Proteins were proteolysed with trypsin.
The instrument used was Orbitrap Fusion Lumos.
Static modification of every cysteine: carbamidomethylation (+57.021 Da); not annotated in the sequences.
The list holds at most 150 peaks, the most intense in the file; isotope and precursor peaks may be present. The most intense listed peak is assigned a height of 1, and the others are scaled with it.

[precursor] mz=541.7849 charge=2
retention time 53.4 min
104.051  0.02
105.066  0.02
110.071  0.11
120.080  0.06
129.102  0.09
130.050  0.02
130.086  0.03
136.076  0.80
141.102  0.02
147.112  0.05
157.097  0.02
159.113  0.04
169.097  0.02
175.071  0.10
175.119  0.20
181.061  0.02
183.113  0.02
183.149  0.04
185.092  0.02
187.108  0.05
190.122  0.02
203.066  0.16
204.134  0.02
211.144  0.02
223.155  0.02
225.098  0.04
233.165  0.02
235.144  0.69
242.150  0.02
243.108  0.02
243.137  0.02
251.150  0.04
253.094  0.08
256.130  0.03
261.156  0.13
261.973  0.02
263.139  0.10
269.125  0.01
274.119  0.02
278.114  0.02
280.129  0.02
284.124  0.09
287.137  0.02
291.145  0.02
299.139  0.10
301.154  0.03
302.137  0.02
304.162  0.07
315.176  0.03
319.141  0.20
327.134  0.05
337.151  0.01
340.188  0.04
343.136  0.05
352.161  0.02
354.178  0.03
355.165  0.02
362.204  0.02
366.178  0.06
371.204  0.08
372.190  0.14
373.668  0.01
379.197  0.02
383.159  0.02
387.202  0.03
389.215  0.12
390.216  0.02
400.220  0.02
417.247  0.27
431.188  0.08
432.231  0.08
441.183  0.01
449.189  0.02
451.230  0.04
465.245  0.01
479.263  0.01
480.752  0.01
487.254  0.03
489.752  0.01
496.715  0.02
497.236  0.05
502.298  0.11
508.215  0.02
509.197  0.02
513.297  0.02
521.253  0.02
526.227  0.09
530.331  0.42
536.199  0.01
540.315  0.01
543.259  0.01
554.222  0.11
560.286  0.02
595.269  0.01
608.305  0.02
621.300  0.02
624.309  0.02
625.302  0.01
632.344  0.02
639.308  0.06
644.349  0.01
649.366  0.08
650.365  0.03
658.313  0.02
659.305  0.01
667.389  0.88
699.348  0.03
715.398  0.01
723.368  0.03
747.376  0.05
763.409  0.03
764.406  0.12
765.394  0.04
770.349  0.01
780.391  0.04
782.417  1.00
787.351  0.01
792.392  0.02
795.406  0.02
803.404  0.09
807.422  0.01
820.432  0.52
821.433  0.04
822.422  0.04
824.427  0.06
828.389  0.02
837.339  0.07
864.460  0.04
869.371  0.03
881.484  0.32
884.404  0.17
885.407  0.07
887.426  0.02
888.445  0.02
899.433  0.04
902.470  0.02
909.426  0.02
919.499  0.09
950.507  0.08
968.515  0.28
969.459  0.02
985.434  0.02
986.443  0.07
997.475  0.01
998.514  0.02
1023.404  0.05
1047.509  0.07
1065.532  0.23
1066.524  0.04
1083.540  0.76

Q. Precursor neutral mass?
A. That works out to 1081.555 Da: (m/z − 1.00728) × 2.

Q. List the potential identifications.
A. YVGNFIQNK
Probability correct: 99%

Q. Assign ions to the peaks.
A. 120.08 = F immonium, 129.10 = y1-H2O, 130.09 = y1-NH3, 136.08 = Y immonium, 147.11 = y1, 235.14 = a2, 243.14 = y4-NH3++, 261.16 = y2, 263.14 = b2, 319.14 = internal GNF, 371.20 = y3-H2O, 372.19 = y3-NH3, 389.22 = y3, 390.22 = y3 isotope, 502.30 = y4, 632.34 = y5-NH3, 649.37 = y5, 650.37 = y5 isotope, 763.41 = y6, 803.40 = y7-NH3, 820.43 = y7, 821.43 = y7 isotope, 822.42 = b7, 902.47 = y8-NH3, 919.50 = y8
Likely co-fragmented peptide: DSVDHLLER (2+), giving 175.12 = y1, 203.07 = b2, 302.14 = b3, 304.16 = y2, 417.25 = y3, 530.33 = y4, 554.22 = b5, 667.39 = y5, 780.39 = b7, 782.42 = y6, 881.48 = y7, 909.43 = b8, 968.52 = y8